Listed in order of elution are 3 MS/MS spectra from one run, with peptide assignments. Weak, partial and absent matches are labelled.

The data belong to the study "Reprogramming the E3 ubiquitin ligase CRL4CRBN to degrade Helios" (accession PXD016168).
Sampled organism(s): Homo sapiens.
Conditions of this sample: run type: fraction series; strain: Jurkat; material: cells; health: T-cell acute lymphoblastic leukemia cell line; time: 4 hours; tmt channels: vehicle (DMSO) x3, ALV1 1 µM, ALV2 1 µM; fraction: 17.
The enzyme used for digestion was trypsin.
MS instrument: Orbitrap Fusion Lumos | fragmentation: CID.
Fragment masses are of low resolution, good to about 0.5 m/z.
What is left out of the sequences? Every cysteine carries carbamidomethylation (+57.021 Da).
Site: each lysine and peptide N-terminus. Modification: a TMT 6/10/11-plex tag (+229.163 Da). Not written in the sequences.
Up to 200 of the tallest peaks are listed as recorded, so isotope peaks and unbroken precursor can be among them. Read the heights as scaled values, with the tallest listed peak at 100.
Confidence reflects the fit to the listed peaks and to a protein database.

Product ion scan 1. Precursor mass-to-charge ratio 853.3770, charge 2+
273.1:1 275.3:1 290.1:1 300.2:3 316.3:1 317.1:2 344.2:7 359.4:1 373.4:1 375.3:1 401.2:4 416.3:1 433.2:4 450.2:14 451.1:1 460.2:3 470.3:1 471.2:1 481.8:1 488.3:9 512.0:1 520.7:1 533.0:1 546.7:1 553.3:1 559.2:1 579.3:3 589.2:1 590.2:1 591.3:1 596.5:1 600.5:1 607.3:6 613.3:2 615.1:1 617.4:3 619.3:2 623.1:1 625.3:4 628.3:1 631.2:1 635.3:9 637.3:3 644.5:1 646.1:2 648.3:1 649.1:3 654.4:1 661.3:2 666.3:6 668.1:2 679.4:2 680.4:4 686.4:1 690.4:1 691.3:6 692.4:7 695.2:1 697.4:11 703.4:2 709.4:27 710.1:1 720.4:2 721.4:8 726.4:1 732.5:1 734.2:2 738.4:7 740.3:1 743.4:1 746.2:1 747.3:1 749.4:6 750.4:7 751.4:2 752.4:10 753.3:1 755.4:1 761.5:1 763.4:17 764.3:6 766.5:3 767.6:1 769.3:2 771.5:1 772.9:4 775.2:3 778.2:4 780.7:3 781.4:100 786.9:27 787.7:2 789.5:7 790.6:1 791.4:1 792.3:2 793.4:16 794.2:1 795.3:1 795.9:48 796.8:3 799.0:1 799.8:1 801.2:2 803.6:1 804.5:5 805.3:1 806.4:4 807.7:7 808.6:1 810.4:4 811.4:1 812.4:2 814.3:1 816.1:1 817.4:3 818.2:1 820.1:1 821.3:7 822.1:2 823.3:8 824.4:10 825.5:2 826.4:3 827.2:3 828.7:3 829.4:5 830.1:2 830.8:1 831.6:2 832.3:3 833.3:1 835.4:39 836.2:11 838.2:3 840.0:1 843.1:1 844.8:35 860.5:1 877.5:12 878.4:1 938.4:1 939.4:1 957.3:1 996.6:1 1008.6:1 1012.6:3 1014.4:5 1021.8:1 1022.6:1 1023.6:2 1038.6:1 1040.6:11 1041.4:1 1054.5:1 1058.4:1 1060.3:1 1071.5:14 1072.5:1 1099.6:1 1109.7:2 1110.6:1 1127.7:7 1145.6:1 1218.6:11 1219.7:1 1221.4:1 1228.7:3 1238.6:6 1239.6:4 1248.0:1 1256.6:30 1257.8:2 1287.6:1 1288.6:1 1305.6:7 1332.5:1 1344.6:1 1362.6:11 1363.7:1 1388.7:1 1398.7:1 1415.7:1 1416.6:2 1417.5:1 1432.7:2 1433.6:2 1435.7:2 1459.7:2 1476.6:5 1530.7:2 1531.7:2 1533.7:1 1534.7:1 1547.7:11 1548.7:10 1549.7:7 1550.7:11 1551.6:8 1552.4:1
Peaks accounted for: 844.8 p-H2O 2+; 1256.6 b10; 786.9 b12 2+; 1071.5 y9; 450.2 y3; 877.5 b7; 1040.6 b8; 1362.6 y12; 1218.6 y10; 635.3 b4; 488.3 b3; 721.4 a6; 1305.6 y11; 692.4 b5; 344.2 b1; 1127.7 b9; 1238.6 b10-H2O; 607.3 a4; 749.4 b6; 666.3 y5; 1014.4 y8; 829.4 y6; 433.2 y3-NH3; 401.2 b2; 460.2 a3; 617.4 b4-H2O; 579.3 y4; 1228.7 a10; 1012.6 a8; 1416.6 b11; 1109.7 b9-H2O; 1257.8 b10 13C; 451.1 y3 13C; 1110.6 b9-H2O 13C; 1041.4 b8 13C; 1219.7 y10 13C; 1417.5 b11 13C; 1072.5 y9 13C; 878.4 b7 13C; 1363.7 y12 13C
Putative peptide: NGSFGGQYSECRD - 99%
PTMs: only the fixed ones
Calculated monoisotopic mass: 1704.7365 Da
Cleavages seen: 12 of 12
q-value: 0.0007
Protein: A-kinase anchor protein 8 (AKAP8, O43823)
Organism: Homo sapiens
Precursor neutral mass: 1704.739 Da

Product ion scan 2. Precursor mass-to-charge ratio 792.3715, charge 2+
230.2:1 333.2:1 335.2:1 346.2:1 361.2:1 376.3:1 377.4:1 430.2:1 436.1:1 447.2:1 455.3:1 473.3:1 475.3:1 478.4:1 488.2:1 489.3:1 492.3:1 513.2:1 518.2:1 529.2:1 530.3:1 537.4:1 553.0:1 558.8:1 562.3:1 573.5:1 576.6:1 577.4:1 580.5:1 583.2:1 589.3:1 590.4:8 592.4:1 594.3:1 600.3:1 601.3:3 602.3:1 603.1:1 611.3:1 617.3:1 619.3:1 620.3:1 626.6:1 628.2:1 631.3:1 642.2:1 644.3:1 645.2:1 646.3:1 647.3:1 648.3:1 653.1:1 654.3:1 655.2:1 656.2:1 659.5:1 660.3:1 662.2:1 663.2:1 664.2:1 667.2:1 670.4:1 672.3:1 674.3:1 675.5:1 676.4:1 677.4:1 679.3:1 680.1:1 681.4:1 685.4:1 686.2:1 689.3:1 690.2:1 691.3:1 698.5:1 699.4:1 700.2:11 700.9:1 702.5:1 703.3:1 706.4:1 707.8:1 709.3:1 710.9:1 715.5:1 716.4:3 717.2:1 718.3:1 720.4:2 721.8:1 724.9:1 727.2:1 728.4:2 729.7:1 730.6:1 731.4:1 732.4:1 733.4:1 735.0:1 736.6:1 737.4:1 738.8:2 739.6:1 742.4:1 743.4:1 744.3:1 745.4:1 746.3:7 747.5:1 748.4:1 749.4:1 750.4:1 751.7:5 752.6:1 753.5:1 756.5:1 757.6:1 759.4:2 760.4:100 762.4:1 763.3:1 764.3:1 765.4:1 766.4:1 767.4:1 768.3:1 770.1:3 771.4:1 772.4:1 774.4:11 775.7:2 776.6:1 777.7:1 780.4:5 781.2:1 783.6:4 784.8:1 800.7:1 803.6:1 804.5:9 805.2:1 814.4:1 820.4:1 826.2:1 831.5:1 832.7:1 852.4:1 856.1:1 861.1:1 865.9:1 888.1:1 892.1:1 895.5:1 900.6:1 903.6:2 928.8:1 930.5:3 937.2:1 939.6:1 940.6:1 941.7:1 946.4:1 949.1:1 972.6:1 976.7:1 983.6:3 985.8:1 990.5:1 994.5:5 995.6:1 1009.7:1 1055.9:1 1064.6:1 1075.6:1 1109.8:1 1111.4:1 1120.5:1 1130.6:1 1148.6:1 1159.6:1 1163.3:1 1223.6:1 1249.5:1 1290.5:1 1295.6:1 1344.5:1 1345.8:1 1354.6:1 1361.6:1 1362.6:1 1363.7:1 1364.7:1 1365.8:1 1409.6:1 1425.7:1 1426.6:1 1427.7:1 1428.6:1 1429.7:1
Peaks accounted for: 804.5 b5; 590.4 b3; 780.4 y7; 994.5 y9; 783.6 p-H2O 2+; 995.6 y9 13C
Putative peptide: MNDVDVSGTM[+15.9949]NR - 65%
Precursor neutral mass: 1582.728 Da

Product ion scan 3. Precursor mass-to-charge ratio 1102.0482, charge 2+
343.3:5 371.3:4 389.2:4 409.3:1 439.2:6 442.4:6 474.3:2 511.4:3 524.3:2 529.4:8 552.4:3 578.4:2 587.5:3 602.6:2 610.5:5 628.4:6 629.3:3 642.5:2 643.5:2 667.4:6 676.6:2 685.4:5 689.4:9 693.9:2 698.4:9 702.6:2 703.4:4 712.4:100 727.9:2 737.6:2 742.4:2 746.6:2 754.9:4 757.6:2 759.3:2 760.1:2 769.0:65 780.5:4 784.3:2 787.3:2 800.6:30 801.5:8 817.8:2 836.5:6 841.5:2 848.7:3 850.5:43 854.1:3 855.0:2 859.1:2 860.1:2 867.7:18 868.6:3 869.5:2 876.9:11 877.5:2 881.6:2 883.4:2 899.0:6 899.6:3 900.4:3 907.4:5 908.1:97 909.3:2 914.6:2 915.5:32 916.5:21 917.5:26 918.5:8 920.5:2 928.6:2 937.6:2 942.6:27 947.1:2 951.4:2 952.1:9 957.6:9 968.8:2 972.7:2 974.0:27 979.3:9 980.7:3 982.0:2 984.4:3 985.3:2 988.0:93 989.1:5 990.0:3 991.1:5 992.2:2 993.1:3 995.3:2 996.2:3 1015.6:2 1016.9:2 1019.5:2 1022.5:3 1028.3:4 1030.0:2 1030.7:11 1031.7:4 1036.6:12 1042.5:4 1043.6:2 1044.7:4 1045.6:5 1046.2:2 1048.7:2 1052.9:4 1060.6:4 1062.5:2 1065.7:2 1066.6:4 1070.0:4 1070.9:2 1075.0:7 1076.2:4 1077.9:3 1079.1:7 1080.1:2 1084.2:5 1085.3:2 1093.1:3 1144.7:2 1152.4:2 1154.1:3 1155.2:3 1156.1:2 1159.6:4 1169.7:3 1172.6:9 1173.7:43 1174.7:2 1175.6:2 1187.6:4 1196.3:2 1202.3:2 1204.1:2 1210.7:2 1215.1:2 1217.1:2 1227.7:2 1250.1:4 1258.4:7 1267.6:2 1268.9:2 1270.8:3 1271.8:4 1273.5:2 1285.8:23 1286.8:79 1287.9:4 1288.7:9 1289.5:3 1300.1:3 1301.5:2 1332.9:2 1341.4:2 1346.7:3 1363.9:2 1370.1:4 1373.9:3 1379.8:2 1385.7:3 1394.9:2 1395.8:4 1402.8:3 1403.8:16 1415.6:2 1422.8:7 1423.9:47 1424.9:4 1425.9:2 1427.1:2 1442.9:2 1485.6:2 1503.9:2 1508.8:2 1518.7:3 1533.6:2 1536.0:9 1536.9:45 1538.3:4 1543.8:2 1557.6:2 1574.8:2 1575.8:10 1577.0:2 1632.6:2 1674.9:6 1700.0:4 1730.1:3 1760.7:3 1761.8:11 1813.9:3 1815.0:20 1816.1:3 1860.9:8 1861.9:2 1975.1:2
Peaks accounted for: 712.4 b11 2+; 908.1 b14 2+; 988.0 b15 2+; 1286.8 b10; 769.0 b12 2+; 1423.9 b11; 1536.9 b12; 850.5 b13 2+; 1173.7 b9; 915.5 b7; 800.6 b6; 917.5 y7; 916.5 b7 13C; 1815.0 b14; 1403.8 y11; 1036.6 b16 2+; 1030.7 y8; 1761.8 y15; 1575.8 y13; 1288.7 y10; 918.5 y7 13C; 529.4 b3; 1860.9 y16; 801.5 b6 13C; 442.4 b2; 667.4 y5; 628.4 b4; 1674.9 y14; 610.5 b4-H2O; 343.3 b1; 389.2 y3; 1395.8 a11; 371.3 y3-H2O; 1159.6 y9; 1424.9 b11 13C; 1044.7 b8; 1287.9 b10 13C; 780.5 y6; 1031.7 y8 13C; 1700.0 b13; 511.4 b3-H2O; 1518.7 y12; 1289.5 y10 13C; 1385.7 y11-H2O; 1816.1 b14 13C; 629.3 b4 13C; 1174.7 b9 13C; 1577.0 y13 13C; 1861.9 y16 13C
Putative peptide: IVSVGDDQ[+0.9840]EIHIYDCPI - 98%
PTMs: deamidation on Q8
Calculated monoisotopic mass: 2202.0717 Da
Cleavages seen: 16 of 16
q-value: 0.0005
Protein: Superkiller complex protein 8 (SKIC8, Q9GZS3)
Organism: Homo sapiens
Precursor neutral mass: 2202.082 Da